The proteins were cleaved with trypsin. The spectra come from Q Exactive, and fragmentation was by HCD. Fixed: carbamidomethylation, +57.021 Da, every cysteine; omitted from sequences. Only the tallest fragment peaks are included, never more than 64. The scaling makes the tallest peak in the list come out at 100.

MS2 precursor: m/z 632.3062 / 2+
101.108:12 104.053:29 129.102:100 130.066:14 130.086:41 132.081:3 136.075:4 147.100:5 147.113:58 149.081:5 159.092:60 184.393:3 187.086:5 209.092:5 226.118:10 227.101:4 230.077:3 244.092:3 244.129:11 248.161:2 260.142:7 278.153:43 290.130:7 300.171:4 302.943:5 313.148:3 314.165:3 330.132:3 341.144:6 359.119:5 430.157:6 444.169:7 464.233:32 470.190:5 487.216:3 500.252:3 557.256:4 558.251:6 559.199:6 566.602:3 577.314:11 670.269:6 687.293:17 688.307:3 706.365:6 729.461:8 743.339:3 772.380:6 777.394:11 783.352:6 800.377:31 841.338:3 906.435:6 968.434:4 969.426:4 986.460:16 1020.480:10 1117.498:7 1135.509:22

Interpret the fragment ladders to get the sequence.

A precursor at m/z 632.3062 with charge 2+ means a neutral mass of 1262.598 Da.

y series from the C-terminal end, starting value H2O + H+ (19.018):
y1 147.113: +128.095 = K
y2 278.153: +131.040 = M
y3 464.233: +186.080 = W
y4 577.314: +113.081 = L/I
y5 706.365: +129.051 = E
y6 777.394: +71.029 = A
y7 906.435: +129.041 = E
y8 1020.480: +114.045 = N
y9 1135.509: +115.029 = D
Between the last y ion and the whole peptide (MH+): 128.10 = K

b ladder, read from the N-terminal end, beginning with a proton (1.007):
b2 244.129: +243.122 = perhaps D + K, or R + S (order unknown)
b4 487.216: +243.087 = perhaps D + Q, or E + N, or G + W (order unknown)
b5 558.251: +71.035 = A
b6 687.293: +129.042 = E
b7 800.377: +113.084 = L/I
b8 986.460: +186.083 = W
b9 1117.498: +131.038 = M
From the last b ion to the whole peptide (MH+ - H2O): 128.10 = K

Spectrum assigned to KDNEAEIWMK (calc. 1262.597 Da). The masses do not tell L from I, so that choice is not read from the ladders.

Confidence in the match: near certain
Annotated peaks:
  129.102 y1-H2O
  159.092 W immonium
  147.113 y1
  278.153 y2
  130.086 y1-NH3
  464.233 y3
  800.377 b7
  104.053 M immonium
  1135.509 y9
  687.293 b6
  986.460 b8
  101.108 a1
  777.394 y6
  577.314 y4
  244.129 b2
  1020.480 y8
  226.118 b2-H2O
  1117.498 b9
  444.169 int(NEAE)
  260.142 y2-H2O
  772.380 a7
  783.352 b7-NH3
  341.144 b3-NH3
  706.365 y5
  670.269 b6-NH3
  430.157 int(DNEA)
  906.435 y7
  558.251 b5
  470.190 b4-NH3
  359.119 int(DNE)
  227.101 b2-NH3
  969.426 b8-NH3
  300.171 int(IW)
  244.092 int(NE)
  500.252 int(AEIW)
  230.077 int(DN)
  487.216 b4